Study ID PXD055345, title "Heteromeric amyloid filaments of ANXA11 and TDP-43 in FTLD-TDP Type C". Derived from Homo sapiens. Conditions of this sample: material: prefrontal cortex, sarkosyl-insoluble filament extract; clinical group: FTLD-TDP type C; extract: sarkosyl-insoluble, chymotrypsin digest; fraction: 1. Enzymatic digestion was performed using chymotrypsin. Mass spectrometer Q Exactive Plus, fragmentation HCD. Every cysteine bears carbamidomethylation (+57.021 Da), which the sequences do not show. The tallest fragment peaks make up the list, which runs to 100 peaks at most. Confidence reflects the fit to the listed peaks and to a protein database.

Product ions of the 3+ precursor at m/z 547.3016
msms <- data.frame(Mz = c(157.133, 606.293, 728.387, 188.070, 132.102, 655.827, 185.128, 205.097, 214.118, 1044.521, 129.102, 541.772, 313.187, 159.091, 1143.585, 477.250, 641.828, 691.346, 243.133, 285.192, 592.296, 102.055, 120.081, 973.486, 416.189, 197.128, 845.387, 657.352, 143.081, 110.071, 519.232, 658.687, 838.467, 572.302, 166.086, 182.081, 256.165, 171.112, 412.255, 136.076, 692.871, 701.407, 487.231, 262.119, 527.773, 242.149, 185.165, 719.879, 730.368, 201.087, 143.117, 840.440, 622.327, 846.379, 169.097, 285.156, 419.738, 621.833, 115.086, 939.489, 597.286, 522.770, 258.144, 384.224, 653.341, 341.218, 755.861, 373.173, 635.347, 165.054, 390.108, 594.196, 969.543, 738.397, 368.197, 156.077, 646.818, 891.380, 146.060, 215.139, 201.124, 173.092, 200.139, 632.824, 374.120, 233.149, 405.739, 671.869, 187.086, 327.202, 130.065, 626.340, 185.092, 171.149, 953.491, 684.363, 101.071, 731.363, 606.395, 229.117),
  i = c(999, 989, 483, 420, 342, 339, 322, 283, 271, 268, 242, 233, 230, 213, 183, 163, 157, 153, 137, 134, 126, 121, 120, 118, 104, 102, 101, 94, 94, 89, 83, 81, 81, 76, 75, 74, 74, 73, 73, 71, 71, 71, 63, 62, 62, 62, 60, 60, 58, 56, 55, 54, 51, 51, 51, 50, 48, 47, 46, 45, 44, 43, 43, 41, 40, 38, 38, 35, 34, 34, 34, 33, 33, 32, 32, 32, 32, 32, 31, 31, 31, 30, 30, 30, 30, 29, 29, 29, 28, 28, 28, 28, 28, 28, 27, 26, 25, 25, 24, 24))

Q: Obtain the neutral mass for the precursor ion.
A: The expression (m/z − 1.00728) × 3 evaluates to 1638.883 Da.

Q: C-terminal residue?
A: Tryptophan [W].

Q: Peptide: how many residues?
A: A total of 16 residues.

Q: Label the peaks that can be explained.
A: {"101.071": "imm. Q", "157.133": "a(2)", "159.091": "imm. W", "185.128": "b(2)", "187.086": "y(1)-H2O", "205.097": "y(1)", "214.118": "internal AAA", "242.149": "internal AAV", "256.165": "b(3)", "313.187": "internal AAAV", "327.202": "b(4)", "341.218": "internal AAVV", "487.231": "y(4)", "522.770": "y(9)++", "572.302": "y(10)++", "621.833": "y(11)++", "657.352": "y(12)++", "684.363": "y(13)-NH3++", "692.871": "y(13)++", "719.879": "y(14)-NH3++", "728.387": "y(14)++", "730.368": "y(6)", "845.387": "y(7)", "973.486": "y(8)", "1044.521": "y(9)", "1143.585": "y(10)"}

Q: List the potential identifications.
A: AIAAAVVAKDRSPGQW
ID confidence: 99%

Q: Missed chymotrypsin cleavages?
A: There are none.